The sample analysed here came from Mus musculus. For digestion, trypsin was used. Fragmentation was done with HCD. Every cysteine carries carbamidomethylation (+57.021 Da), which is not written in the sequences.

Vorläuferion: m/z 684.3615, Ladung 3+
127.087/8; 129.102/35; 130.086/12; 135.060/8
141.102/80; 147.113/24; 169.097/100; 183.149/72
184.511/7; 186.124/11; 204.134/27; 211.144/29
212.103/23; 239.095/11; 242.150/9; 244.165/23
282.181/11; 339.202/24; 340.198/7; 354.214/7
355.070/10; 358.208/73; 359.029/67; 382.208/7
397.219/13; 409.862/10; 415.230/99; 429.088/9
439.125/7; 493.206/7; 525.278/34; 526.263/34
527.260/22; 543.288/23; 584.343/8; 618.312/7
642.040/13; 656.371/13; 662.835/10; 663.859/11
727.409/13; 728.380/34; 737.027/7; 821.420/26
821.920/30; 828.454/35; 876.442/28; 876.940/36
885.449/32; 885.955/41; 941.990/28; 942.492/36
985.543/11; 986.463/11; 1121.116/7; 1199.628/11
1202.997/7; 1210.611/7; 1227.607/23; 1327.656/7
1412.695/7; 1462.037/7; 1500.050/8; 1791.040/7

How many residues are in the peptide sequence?
Length: 19 residues.

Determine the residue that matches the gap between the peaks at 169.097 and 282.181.
Subtraction gives 113.084, which matches the residue mass of leucine or isoleucine (L/I) (113.084).

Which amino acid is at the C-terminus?
K, lysine.

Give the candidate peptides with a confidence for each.
APIQWEERNVTAIQGPGGK [very strong, 99%]

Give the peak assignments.
y1-H2O (129.102), y1-NH3 (130.086), a2 (141.102), y1 (147.113), b2 (169.097), int. PI-CO (183.149), y2-H2O (186.124), y2 (204.134), int. PI (211.144), int. GPG (212.103), int. IQ (242.150), b3 (282.181), int. PIQ (339.202), y4-H2O (340.198), y4 (358.208), y5 (415.230), int. PIQW (525.278), y6-NH3 (526.263), y6 (543.288), y7 (656.371), b11 2+ (662.835), y13 2+ (663.859), y8 (727.409), y14 2+ (728.380), y15 2+ (821.420), y15 2+ 13C (821.920), y9 (828.454), y16-H2O 2+ (876.442), y16-NH3 2+ (876.940), y16 2+ (885.449), y16 2+ 13C (885.955), y17 2+ (941.990), y17 2+ 13C (942.492)

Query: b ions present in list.
b2, b3 and b11.

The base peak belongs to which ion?
m/z 169.097 corresponds to b2, i.e. the first 2 residues (AP), charge 1+.

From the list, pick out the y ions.
y1, y2, y4, y5, y6, y7, y8, y9, y13, y14, y15, y16 and y17.